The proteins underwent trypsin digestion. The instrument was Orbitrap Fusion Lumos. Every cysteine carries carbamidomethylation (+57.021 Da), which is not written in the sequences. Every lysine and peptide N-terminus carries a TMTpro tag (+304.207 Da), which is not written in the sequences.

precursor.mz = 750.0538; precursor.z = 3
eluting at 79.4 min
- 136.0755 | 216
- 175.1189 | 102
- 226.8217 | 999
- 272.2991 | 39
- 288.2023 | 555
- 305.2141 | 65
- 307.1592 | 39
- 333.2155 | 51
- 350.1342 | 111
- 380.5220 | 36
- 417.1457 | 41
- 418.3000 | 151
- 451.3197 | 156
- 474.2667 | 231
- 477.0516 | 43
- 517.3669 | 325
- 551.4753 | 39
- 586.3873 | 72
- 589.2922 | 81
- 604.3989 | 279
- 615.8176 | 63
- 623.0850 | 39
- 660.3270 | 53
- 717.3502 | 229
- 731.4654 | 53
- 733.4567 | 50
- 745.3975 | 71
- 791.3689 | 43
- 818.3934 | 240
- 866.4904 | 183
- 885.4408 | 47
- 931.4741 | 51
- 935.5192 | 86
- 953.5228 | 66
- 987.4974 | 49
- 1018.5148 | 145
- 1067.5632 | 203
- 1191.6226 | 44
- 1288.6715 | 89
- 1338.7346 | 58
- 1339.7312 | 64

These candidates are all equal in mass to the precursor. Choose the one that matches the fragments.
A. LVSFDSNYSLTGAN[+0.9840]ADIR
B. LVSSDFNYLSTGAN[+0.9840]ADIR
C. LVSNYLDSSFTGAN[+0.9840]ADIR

LVSFDSNYSLTGAN[+0.9840]ADIR, labeled A. The number of matched b and y ions is 15 for A, 13 for B and 10 for C.

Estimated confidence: 0.99
Peak assignments: imm. Y (136.0755), y1 (175.1189), y2 (288.2023), intact tag (305.2141), internal SFD (350.1342), b1 (418.3000), y4 (474.2667), b2 (517.3669), b3-H2O (586.3873), y5 (589.2922), b3 (604.3989), y6 (660.3270), y7 (717.3502), b4-H2O (733.4567), y8 (818.3934), b5 (866.4904), y9 (931.4741), b6-H2O (935.5192), b6 (953.5228), y10 (1018.5148), b7 (1067.5632)